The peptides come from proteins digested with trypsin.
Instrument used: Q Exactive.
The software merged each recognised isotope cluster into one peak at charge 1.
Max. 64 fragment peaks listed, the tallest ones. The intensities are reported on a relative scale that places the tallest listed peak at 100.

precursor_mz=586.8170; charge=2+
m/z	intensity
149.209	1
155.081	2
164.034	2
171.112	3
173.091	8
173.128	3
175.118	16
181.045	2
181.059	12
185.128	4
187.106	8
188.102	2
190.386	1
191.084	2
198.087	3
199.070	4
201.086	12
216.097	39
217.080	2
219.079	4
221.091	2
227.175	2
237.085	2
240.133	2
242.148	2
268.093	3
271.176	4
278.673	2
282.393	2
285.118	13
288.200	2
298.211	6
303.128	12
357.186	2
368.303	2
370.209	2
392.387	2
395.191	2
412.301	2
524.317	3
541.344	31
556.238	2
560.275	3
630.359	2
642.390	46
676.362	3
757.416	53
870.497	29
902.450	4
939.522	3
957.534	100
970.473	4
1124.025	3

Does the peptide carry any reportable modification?
No reportable modification.

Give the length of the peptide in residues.
Peptide length = 11 residues.

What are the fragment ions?
y1+ +R 175.118, y2+ +I 288.200, y5+ +PGV 541.344, y5++ 271.176, y6+ +T 642.390, y7+ +D 757.416, y8+ +I 870.497, y9+ +S 957.534, b2+ +SQ 216.097, b3+ +S 303.128, y5-NH3+ 524.317, y7-H2O++ 370.209, y9-H2O+ 939.522, b2-H2O+ 198.087, b2-NH3+ 199.070, b3-H2O+ 285.118, a2+ 188.102, int. PG 155.081, int. DT 217.080

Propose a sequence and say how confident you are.
SQSIDTPGVIR
Match confidence: 99%